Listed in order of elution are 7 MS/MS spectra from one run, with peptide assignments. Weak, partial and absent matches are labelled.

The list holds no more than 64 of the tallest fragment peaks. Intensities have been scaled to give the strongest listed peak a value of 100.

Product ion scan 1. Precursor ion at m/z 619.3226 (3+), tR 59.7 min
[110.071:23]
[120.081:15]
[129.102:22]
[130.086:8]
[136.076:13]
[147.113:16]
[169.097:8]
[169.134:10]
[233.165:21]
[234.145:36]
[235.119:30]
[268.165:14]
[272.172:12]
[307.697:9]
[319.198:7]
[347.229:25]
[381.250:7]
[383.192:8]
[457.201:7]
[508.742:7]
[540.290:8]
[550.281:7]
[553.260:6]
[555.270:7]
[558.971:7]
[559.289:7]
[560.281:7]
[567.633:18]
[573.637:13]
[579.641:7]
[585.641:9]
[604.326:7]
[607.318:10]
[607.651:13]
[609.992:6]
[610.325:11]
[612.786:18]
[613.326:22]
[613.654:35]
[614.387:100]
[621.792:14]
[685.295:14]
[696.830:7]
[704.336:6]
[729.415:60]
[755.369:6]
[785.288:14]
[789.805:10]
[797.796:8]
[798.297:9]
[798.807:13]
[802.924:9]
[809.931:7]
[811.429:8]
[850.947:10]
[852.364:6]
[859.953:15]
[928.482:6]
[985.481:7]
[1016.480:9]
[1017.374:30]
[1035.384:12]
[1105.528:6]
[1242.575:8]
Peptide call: HPPVESGD[Dehydrated]TPKDPAVISK, 45%; else HPPVESGDT[Dehydrated]PKDPAVISK, 35%; else HPPVES[Dehydrated]GDTPKDPAVISK, 5%; else none of these, 15%
Localization is not certain.
Species: Homo sapiens
Interpreted peaks, assuming the first:
110.071,immonium H
129.102,y(1)-18
130.086,y(1)-17
147.113,y(1)
169.097,internal-PA
234.145,y(2)
235.119,b(2)
268.165,internal-PAV
307.697,y(6)^2+
347.229,y(3)
381.250,internal-PAVI
383.192,internal-DPAV
555.270,b(11)-18^2+
560.281,b(5)
573.637,y(17)^3+
612.786,b(12)-18^2+
613.326,precursor-18^3+
613.654,precursor-17^3+
614.387,y(6)
621.792,b(12)^2+
696.830,b(14)-18^2+
704.336,b(7)
729.415,y(7)
755.369,b(15)^2+
811.429,y(16)^2+
850.947,y(17)-18^2+
859.953,y(17)^2+
928.482,precursor^2+
1242.575,b(12)

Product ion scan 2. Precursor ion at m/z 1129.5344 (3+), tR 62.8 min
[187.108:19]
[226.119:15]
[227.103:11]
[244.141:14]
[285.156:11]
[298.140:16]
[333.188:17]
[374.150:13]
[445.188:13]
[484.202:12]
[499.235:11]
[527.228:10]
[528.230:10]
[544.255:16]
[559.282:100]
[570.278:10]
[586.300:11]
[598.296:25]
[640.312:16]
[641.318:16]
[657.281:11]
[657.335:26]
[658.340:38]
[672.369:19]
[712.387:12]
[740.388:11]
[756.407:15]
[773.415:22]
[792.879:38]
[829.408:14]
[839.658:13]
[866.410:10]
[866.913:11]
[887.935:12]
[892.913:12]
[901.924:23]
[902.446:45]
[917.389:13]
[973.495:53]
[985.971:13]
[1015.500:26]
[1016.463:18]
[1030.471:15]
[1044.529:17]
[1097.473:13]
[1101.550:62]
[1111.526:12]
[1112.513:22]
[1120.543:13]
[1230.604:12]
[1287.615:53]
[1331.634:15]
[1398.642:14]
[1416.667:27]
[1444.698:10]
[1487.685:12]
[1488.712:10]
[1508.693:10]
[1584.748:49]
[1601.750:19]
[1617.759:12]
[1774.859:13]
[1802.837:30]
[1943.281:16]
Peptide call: RSEPQPEE[Dehydrated]GSPAGGQKGGAPAEGEGAAETLPEASR, 15%; else RSEPQPE[Dehydrated]EGSPAGGQKGGAPAEGEGAAETLPEASR, 15%; else RSEPQPEEGS[Dehydrated]PAGGQKGGAPAEGEGAAETLPEASR, 10%; else none of these, 60%
Localization is not certain.
Interpreted peaks, assuming the first:
226.119,internal-PQ
227.103,internal-EP
244.141,b(2)
298.140,internal-PAE
333.188,y(3)
484.202,internal-PAEGE
559.282,y(5)
598.296,b(5)
672.369,y(6)
773.415,y(7)
792.879,y(16)^2+
866.410,b(18)^2+
866.913,b(18)^2+ 13C
892.913,b(19)-18^2+
901.924,b(19)^2+
902.446,y(8)
973.495,y(9)
985.971,b(21)^2+
1044.529,y(10)
1101.550,y(11)
1230.604,y(12)
1287.615,y(13)
1398.642,y(14)-18
1416.667,y(14)
1487.685,y(15)
1584.748,y(16)
1617.759,b(16)
1802.837,b(19)

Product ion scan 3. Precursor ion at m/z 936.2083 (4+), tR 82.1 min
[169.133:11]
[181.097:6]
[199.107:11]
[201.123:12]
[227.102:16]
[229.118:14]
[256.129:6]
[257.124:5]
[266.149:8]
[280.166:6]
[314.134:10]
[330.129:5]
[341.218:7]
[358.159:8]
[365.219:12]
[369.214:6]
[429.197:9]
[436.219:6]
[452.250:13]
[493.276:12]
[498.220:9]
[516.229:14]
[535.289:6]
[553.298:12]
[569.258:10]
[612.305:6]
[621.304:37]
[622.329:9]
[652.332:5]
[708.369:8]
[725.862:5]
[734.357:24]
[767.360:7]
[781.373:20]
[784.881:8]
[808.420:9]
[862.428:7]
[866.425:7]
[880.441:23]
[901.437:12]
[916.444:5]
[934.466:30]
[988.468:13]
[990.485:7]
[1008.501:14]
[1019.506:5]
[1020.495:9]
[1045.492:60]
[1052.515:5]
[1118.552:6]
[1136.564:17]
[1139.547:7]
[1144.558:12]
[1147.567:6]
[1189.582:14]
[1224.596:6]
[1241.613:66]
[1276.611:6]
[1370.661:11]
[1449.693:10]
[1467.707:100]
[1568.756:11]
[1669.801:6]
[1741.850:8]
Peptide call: VEEASPPAVQQPTDPASPTVATTPEPVGSD[Dehydrated]AGDKNATK, 30%; else VEEASPPAVQQPTDPASPTVATTPEPVGSDAGD[Dehydrated]KNATK, 30%; else VEEASPPAVQQPTDPASPTVATTPEPVGSDAGDKNAT[Dehydrated]K, 25%; else none of these, 15%
Localization is not certain.
Species: Homo sapiens
Interpreted peaks, assuming the first:
181.097,internal-PT-18
199.107,internal-PT
201.123,a(2)
227.102,internal-PE
229.118,b(2)
256.129,internal-ASP
257.124,internal-QQ
266.149,internal-PPA
314.134,internal-PTD
330.129,internal-EEA
358.159,b(3)
365.219,internal-PPAV
369.214,internal-PTVA
429.197,b(4)
493.276,internal-PPAVQ
498.220,b(5)-18
516.229,b(5)
553.298,internal-PASPTV
569.258,internal-PTDPAS
612.305,y(13)-18^2+
621.304,y(13)^2+
734.357,y(15)^2+
781.373,b(8)
784.881,y(16)^2+
862.428,b(9)-18
880.441,b(9)
901.437,y(9)
988.468,y(10)
990.485,b(10)-18
1008.501,b(10)
1019.506,y(21)^2+
1045.492,y(11)
1118.552,b(11)-18
1136.564,b(11)
1144.558,y(12)
1224.596,y(13)-17
1241.613,y(13)
1370.661,y(14)
1449.693,b(14)
1467.707,y(15)
1568.756,y(16)
1669.801,y(17)

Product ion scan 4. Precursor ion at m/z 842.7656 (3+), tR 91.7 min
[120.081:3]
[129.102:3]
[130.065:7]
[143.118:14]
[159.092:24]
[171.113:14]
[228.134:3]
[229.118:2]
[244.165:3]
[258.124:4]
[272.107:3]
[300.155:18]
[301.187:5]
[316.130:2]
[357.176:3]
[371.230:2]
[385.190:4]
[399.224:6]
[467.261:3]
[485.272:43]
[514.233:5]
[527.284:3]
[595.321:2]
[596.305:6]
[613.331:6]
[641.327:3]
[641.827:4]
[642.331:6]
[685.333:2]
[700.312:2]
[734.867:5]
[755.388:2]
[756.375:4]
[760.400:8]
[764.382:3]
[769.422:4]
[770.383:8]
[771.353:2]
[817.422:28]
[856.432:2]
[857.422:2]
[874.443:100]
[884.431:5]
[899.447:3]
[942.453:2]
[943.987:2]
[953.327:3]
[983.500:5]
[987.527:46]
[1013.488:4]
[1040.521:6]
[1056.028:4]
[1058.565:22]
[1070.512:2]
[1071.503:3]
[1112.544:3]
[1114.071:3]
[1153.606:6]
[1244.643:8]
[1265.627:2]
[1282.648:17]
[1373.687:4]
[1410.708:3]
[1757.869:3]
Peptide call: no reliable match

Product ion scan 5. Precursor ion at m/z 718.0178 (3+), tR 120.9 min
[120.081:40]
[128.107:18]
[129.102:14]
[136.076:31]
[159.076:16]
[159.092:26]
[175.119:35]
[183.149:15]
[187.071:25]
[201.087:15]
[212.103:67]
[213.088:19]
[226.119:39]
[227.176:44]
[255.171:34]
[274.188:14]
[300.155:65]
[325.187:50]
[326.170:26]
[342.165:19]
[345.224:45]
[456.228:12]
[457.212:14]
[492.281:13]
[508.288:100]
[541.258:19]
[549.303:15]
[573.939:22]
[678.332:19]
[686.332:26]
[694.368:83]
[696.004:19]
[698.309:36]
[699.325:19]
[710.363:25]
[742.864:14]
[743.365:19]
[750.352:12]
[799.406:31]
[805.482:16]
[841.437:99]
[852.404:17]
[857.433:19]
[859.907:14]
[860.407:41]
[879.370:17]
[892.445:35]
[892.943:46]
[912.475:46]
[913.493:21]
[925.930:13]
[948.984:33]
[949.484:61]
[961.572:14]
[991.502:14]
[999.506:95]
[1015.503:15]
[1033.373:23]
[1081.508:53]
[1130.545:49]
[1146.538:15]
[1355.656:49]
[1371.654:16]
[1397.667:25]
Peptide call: [Delta:H(2)C(2)]-GEIMPNIPQM[Oxidation]SAFWYAVR, 45%; else [Delta:H(2)C(2)]-GEIM[Oxidation]PNIPQMSAFWYAVR, 15%; else [Delta:H(2)C(2)]-GEIMP[Oxidation]NIPQMSAFWYAVR, 10%; else [Delta:H(2)C(2)]-GEIMPNIP[Oxidation]QMSAFWYAVR, 5%; else none of these, 25%
Localization is not certain.
Interpreted peaks, assuming the first:
120.081,immonium F
136.076,immonium Y
159.092,immonium W
175.119,y(1)
213.088,b(2)
274.188,y(2)
325.187,internal-PNI
326.170,b(3)
345.224,y(3)
456.228,internal-IMPN
457.212,b(4)
508.288,y(4)
686.332,y(11)^2+
694.368,y(5)
841.437,y(6)
912.475,y(7)
999.506,y(8)
1146.538,y(9)
1371.654,y(11)

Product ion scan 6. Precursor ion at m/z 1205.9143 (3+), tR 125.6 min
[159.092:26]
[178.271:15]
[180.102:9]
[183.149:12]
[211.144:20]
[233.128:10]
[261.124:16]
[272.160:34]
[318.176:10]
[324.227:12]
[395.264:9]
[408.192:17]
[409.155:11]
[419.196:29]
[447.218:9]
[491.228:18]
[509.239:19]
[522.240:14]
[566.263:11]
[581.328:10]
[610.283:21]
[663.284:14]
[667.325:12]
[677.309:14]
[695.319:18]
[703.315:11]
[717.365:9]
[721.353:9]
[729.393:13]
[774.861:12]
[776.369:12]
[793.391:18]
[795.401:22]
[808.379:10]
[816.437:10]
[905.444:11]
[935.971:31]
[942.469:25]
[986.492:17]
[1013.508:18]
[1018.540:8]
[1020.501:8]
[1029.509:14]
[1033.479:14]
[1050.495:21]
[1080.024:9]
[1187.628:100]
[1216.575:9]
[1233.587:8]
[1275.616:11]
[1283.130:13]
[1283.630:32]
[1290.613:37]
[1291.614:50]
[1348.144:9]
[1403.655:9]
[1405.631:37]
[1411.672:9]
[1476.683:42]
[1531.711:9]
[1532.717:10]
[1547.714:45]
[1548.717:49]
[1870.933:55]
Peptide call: SALM[Oxidation]FNLQEPYFTWPLIAADGGYAFK[Carboxymethyl]YENGK, 30%; else none of these, 70%
Interpreted peaks:
159.092,immonium W
272.160,b(3)
318.176,y(3)
324.227,internal-PLI
395.264,internal-PLIA
408.192,internal-LM[Oxidation]F
409.155,internal-M[Oxidation]FN
419.196,b(4)
447.218,y(4)
509.239,internal-PYFT
522.240,internal-LM[Oxidation]FN
566.263,b(5)
581.328,internal-PLIAAD
610.283,y(5)
663.284,b(6)-17
695.319,internal-PYFTW
729.393,b(7)-64
774.861,y(14)^2+
776.369,b(7)-17
793.391,b(7)
986.492,b(9)-64
1020.501,y(18)-18^2+
1029.509,y(18)^2+
1033.479,b(9)-17
1050.495,b(9)
1080.024,y(19)^2+
1216.575,y(10)-18
1283.630,y(22)^2+
1291.614,y(11)
1348.144,y(23)^2+
1403.655,y(24)-17^2+
1548.717,y(14)

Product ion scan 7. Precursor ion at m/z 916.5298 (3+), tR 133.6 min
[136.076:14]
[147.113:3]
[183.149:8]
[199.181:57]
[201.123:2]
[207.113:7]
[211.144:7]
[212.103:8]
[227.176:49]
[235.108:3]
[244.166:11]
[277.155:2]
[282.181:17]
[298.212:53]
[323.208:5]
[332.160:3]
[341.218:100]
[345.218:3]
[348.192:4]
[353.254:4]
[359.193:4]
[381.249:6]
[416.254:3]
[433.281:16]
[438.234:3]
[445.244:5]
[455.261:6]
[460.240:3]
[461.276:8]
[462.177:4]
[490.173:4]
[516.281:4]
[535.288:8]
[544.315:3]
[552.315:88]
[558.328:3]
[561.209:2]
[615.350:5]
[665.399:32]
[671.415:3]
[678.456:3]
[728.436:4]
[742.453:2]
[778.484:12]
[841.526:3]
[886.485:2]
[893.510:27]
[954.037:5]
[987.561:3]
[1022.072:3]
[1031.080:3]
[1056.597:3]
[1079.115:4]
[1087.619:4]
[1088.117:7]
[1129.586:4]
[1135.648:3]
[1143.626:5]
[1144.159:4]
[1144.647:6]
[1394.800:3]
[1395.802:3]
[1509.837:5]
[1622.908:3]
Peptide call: LIAYPIAVE[Dehydrated]ALSLIYNKDLLPNPPK, 45%; else LIAYPIAVEALS[Dehydrated]LIYNKDLLPNPPK, 35%; else none of these, 20%
Localization is not certain.
Species: Escherichia coli
Interpreted peaks, assuming the first:
136.076,immonium Y
147.113,y(1)
183.149,internal-PI-28
199.181,a(2)
201.123,internal-LS
207.113,internal-AY-28
211.144,internal-PI
212.103,internal-PN
227.176,b(2)
235.108,internal-AY
244.166,y(2)
277.155,internal-IY
282.181,internal-PIA
298.212,b(3)
323.208,y(3)-18
332.160,internal-AYP
341.218,y(3)
348.192,internal-IAY
381.249,internal-PIAV
433.281,a(4)
438.234,y(4)-17
445.244,internal-IAYP
455.261,y(4)
461.276,b(4)
535.288,y(5)-17
552.315,y(5)
558.328,b(5)
665.399,y(6)
671.415,b(6)
742.453,b(7)
778.484,y(7)
841.526,b(8)
893.510,y(8)
954.037,y(17)^2+
1135.648,y(10)
1144.159,y(21)^2+

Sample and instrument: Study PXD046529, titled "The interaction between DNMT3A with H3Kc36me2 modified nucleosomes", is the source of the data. The biological material was derived from Homo sapiens. The protein sample was treated with trypsin for digestion. Instrument of acquisition: Orbitrap Fusion Lumos.